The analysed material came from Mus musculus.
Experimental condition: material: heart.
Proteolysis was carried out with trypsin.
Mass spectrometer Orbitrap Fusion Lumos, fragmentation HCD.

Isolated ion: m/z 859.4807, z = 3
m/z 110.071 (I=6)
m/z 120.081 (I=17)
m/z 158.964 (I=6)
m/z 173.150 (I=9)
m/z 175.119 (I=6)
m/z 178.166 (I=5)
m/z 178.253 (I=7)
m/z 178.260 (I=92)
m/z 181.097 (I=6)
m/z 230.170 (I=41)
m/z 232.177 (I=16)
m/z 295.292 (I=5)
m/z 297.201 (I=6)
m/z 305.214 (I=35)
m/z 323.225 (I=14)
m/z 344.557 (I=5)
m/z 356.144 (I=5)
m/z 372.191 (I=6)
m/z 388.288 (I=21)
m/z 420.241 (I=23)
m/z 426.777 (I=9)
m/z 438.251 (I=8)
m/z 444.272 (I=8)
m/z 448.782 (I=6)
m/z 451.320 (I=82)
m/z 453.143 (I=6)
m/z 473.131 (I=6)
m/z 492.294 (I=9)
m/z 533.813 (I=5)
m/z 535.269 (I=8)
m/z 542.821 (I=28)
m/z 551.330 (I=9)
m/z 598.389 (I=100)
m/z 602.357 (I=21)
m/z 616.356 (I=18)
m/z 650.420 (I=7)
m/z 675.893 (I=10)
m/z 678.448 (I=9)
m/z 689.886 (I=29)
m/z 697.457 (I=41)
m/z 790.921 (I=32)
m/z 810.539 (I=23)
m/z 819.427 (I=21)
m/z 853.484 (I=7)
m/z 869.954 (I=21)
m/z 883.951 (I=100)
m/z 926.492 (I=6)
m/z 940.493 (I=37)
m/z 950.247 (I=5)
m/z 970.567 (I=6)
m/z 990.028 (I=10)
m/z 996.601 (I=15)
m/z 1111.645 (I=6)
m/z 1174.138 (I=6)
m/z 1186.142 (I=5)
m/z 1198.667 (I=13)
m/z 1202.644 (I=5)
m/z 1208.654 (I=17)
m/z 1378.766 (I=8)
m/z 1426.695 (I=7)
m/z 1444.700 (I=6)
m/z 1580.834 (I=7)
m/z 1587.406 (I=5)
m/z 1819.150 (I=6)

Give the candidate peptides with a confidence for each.
[+304.2071]-DK[+304.2071]MTFFSDGELVFK[+304.2071]
Chance of being right: 0.99

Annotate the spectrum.
* 451.320 = y1
* 598.389 = y2
* 697.457 = y3
* 810.539 = y4
* 996.601 = y6
* 1111.645 = y7
* 1198.667 = y8
* 420.241 = b1
* 426.777 = b2^2+
* 492.294 = b3^2+
* 542.821 = b4^2+
* 616.356 = b5^2+
* 1378.766 = b6
* 689.886 = b6^2+
* 1580.834 = b8
* 790.921 = b8^2+
* 819.427 = b9^2+
* 883.951 = b10^2+
* 940.493 = b11^2+
* 990.028 = b12^2+
* 533.813 = b4-H2O^2+
* 853.484 = prec-H2O^3+
* 120.081 = F immonium
* 305.214 = whole tag

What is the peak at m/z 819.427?
m/z 819.427 is assigned as b9^2+, that is, the first 9 residues (DKMTFFSDG), charge 2+.

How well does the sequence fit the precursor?
The mass error is +1.0 ppm, as the calculated m/z is 859.4799.